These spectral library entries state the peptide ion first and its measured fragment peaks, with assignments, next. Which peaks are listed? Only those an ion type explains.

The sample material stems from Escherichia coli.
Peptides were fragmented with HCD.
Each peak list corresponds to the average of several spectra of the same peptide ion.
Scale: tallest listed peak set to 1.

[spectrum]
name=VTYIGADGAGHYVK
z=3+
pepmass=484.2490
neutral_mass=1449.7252
#ProductMz	norm. int.	ion
110.072	0.095	imm. H
129.102	0.248	y1-H2O
130.086	0.119	y1-NH3
136.076	1.000	imm. Y
143.118	0.162	internal IG-CO
147.113	0.212	y1
171.113	0.144	internal IG
173.128	0.454	a2
183.113	0.096	b2-H2O
201.123	0.273	b2
237.123	0.395	internal TY-CO
246.181	0.064	y2
249.159	0.631	internal YI-CO
265.118	0.217	internal TY
277.154	0.097	internal YI
334.176	0.062	internal YIG
346.176	0.134	b3-H2O
358.149	0.037	internal GHY
366.195	0.070	y7^2
409.246	0.070	y3
423.708	0.095	y8^2
459.226	0.053	y9^2
487.737	0.163	y10^2
544.278	0.090	y11^2
546.304	0.052	y4
603.325	0.132	y5
674.363	0.066	y6
731.383	0.227	y7
846.408	0.237	y8
917.445	0.083	y9
956.455	0.048	y10-H2O
974.468	0.601	y10
1087.552	0.095	y11
Confidence: 0.99

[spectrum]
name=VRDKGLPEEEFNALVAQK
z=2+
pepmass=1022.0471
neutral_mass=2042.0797
#ProductMz	norm. int.	ion
147.114	0.174	y1
239.151	0.178	b2-NH3
257.162	0.193	y2-H2O
258.147	0.313	y2-NH3
275.173	0.236	y2
346.211	0.949	y3
371.207	0.257	b3
445.280	0.452	y4
669.408	0.499	b6
734.862	0.186	b13-NH3^2
743.374	0.503	b13^2
799.915	0.465	b14^2
849.450	0.438	b15^2
884.971	0.330	b16^2
948.999	0.356	b17^2
1007.514	0.416	b9-NH3
1013.047	0.401	precursor-H2O^2
1013.541	1.000	precursor-NH3^2
1024.548	0.175	b9
1153.587	0.184	b10
1374.701	0.276	y12
1598.831	0.431	b14
1697.901	0.729	b15
1768.942	0.431	b16
Confidence: 0.99